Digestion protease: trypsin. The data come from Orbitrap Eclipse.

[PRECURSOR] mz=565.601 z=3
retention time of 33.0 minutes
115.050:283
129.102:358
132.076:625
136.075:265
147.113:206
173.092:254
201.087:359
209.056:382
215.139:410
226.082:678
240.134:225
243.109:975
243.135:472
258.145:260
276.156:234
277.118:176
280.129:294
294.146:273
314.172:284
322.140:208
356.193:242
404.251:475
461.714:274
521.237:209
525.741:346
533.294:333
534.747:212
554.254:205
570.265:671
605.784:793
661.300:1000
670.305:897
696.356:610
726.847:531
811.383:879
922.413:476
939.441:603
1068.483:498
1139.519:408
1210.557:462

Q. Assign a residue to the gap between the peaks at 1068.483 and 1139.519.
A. The spacing of 71.036 matches alanine (A), whose residue mass is 71.037.

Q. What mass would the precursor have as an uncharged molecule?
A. Computed: 1693.781 Da. Method: (m/z − 1.00728) × 3.

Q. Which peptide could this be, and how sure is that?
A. NQIEAAEQDYEKEK
P(correct): 99%

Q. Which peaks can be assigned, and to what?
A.
mz,ion
129.102,y1-H2O
136.075,imm(Y)
147.113,y1
173.092,int EA-CO
201.087,int EA
215.139,int IE-CO
226.082,b2-NH3
243.109,b2
243.135,int IE
258.145,y2-H2O
276.156,y2
314.172,int IEA
356.193,b3
404.251,y3
461.714,y7-NH3 2+
525.741,y8-H2O 2+
533.294,y4
534.747,y8 2+
570.265,y9 2+
605.784,y10 2+
661.300,y11-H2O 2+
670.305,y11 2+
696.356,y5
726.847,y12 2+
811.383,y6
922.413,y7-NH3
939.441,y7
1068.483,y8
1139.519,y9
1210.557,y10

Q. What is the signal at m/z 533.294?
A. The ion y4 accounts for m/z 533.294: the last 4 residues (EKEK), charge 1+.

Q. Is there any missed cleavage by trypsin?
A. Cleavage did not occur after K12; the total is 1.

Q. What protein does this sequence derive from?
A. RuBisCO large subunit-binding protein subunit beta, chloroplastic (KIW84_060500, A0A9D4W1M3, Pisum sativum), residues 397 to 410 (not unique: other genes encoding it, 1).